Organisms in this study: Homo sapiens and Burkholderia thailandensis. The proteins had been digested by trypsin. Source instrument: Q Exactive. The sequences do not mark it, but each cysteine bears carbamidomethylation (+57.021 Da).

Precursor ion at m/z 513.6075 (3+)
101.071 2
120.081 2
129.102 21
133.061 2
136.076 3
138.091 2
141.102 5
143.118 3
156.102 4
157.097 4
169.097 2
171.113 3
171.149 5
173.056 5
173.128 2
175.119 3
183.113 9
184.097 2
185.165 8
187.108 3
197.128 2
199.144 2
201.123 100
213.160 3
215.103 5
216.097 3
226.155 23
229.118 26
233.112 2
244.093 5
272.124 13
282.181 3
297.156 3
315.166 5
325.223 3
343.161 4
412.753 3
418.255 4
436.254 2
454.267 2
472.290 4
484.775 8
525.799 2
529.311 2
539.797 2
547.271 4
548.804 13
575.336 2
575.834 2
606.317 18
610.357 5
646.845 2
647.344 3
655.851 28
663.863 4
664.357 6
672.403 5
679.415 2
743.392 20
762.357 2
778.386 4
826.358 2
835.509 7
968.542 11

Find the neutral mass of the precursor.
1537.801 Da. Working: subtract the proton mass 1.00728 from the m/z, then multiply by 3.

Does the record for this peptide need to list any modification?
No, none to report.

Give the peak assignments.
129.102  int GV-CO
141.102  int AP-CO
157.097  int GV
169.097  int AP
173.056  int DG
185.165  int LV-CO
197.128  int PV
201.123  a2
213.160  int LV
215.103  y2-H2O
226.155  int PK
229.118  b2
233.112  y2
244.093  int DGA
272.124  y3-H2O
297.156  int KEG-H2O
315.166  int KEG
325.223  int KPV
343.161  int VDGA
454.267  int PVKE
484.775  y9^2
539.797  y11-H2O^2
547.271  y5
548.804  y11^2
606.317  y12^2
610.357  int PVKEGV
646.845  y13-H2O^2
647.344  y13-NH3^2
655.851  y13^2
679.415  int PKPVKE
743.392  y7
968.542  y9

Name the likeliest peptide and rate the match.
  DLVDGAPKPVKEGVD (confidence 99%)

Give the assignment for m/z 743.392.
Assignment for m/z 743.392: y7, i.e. the last 7 residues (PVKEGVD), charge 1+.

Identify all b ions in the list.
b2.